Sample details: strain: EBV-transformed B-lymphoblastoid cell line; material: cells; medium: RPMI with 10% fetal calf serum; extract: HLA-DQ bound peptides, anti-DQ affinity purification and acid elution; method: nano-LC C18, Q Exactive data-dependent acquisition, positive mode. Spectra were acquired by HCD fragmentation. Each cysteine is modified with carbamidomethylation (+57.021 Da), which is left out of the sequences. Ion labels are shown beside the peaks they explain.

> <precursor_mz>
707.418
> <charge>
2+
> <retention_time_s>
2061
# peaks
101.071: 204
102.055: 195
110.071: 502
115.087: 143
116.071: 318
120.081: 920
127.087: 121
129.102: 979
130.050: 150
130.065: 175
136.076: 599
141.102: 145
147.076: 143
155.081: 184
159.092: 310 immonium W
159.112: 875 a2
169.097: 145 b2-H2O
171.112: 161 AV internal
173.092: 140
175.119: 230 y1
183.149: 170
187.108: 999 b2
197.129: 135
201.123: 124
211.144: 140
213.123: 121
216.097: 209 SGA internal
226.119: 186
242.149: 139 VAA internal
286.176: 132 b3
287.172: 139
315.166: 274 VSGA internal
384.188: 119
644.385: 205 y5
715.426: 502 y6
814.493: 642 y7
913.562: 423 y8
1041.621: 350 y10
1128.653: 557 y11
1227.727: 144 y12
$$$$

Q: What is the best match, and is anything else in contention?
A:
* SVVSGAVVAAVIWR (confidence 99%)

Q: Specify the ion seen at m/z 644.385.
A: Ion y5 is the peak at m/z 644.385: the last 5 residues (AVIWR), charge 1+.